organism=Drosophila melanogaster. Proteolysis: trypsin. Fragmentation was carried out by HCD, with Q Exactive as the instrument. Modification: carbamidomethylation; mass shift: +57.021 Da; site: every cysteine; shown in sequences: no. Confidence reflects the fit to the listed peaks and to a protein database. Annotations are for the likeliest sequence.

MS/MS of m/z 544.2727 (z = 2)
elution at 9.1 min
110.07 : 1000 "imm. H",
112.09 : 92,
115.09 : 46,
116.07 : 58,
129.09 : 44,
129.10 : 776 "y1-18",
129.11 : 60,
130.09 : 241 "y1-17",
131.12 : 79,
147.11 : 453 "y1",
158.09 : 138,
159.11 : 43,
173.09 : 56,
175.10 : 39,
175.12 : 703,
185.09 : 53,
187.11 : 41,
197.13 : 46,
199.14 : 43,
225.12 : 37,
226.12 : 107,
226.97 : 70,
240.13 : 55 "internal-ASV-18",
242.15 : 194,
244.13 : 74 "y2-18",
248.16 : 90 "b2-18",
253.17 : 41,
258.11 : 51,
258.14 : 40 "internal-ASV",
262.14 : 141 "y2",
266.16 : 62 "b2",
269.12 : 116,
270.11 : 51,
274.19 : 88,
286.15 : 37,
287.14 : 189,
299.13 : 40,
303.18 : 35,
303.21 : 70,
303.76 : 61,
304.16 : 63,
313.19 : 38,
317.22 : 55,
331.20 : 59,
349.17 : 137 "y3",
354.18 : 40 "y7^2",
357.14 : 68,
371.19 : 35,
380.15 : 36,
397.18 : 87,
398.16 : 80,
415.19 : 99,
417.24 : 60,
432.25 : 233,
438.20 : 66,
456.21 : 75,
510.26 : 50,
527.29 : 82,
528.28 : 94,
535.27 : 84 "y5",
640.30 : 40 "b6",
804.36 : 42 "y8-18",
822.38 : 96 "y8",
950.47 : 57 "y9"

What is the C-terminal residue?
Lysine (K)

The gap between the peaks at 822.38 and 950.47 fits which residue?
The distance between the peaks is 128.09, which fits the residue mass of lysine (K), 128.09.

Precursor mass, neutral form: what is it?
1086.531 Da, calculated as (m/z − 1.00728) × 2.

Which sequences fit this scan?
HKDTASVSDK (very high, 99%)

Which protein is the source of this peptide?
MICOS complex subunit Mic60 (Mitofilin, P91928), residues 342 to 351.

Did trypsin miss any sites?
1, C-terminal to K2.

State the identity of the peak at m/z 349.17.
mz=349.17; ion=y3; description=the last 3 residues (SDK), charge 1+

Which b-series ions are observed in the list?
b2 and b6.